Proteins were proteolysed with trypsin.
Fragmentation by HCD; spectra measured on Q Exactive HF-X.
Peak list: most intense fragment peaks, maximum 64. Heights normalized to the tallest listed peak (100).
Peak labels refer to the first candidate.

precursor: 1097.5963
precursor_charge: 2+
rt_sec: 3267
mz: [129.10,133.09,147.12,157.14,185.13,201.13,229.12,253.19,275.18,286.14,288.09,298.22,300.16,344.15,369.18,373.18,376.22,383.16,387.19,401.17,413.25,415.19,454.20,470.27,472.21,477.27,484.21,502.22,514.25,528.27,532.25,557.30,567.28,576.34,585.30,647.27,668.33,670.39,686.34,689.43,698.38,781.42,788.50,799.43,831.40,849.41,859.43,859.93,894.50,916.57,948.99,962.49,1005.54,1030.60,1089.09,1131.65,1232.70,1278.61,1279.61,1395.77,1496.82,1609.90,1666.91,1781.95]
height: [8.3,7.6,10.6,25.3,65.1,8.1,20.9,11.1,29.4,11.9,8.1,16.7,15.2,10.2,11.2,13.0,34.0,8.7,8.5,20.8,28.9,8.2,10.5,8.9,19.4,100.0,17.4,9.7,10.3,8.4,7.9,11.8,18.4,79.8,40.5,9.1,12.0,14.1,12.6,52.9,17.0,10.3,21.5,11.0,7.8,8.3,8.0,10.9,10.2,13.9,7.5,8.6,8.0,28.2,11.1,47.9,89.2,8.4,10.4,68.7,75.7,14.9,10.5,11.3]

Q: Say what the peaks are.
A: y1 +K 147.12 | y3 +GA 275.18 | y4 +T 376.22 | y5 +T 477.27 | y6 +V 576.34 | y7 +I 689.43 | y8 +V 788.50 | y9 +Q 916.57 | y10 +N 1030.60 | y11 +T 1131.65 | y12 +T 1232.70 | y13 +Y 1395.77 | y14 +T 1496.82 | y15 +L 1609.90 | y16 +G 1666.91 | y17 +N(deam) 1781.95 | y18++ +D 948.99 | y19++ +I 1005.54 | b2 +LA 185.13 | b3 +I 298.22 | b4 +D 413.25 | b5 +N(deam) 528.27 | b6 +G 585.30 | b7 +L 698.38 | b8 +T 799.43 | b9 +Y 962.49 | y1-H2O 129.10 | y2-NH3 201.13 | b6-H2O 567.28 | b8-H2O 781.42 | a2 157.14 | a6 557.30 | a7 670.39 | precursor-NH3++ 1089.09 | internal ID 229.12 | internal N(deam)GL 286.14 | internal DN(deam)G 288.09 | internal AID 300.16 | internal IDN(deam) 344.15 | internal N(deam)GLT 387.19 | internal IDN(deam)G 401.17 | internal AIDN(deam) 415.19

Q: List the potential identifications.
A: LAIDN(deam)GLTYTTNQVIVTTGAK (confidence 99%)

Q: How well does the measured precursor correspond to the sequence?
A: The calculated m/z is 1097.5837, so the error is +11.5 ppm.